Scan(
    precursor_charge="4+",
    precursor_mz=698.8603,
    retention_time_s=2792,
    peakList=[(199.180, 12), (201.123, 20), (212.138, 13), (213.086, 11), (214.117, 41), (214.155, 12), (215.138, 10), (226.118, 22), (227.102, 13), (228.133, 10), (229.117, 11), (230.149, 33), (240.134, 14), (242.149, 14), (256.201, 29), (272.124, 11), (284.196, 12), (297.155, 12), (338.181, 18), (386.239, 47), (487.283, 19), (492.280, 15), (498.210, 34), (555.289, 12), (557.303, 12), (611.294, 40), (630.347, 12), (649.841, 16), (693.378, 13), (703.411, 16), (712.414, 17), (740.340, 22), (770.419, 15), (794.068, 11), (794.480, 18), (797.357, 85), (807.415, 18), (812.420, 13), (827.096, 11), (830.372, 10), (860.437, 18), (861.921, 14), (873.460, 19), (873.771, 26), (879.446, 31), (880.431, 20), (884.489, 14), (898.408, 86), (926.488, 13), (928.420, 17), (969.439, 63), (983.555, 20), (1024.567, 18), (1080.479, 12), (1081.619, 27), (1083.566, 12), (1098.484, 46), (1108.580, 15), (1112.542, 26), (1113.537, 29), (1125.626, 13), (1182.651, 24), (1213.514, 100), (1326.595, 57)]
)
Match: (+57.02)-VGTVGRPLIGTETKIDEATGELC(+57.02)YR - likely, 80%
Measured neutral mass: 2791.412 Da
Peak identities:
201.123: int TV
212.138: int TK-H2O
214.117: b2+
229.117: int ID
230.149: int TK
284.196: int LIG
297.155: b3-H2O+
338.181: y2+
498.210: y3+
611.294: y4+
740.340: y5+
797.357: y6+
860.437: y23+++
879.446: y24+++
898.408: y7+
969.439: y8+
1080.479: y9-H2O+
1098.484: y9+
1213.514: y10+
1326.595: y11+

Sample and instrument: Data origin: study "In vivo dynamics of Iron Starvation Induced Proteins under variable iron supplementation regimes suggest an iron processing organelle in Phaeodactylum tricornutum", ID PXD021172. The sample was obtained from Phaeodactylum tricornutum. Recorded for this sample: material: cells. Digest: trypsin. The spectra were recorded on Q Exactive Plus.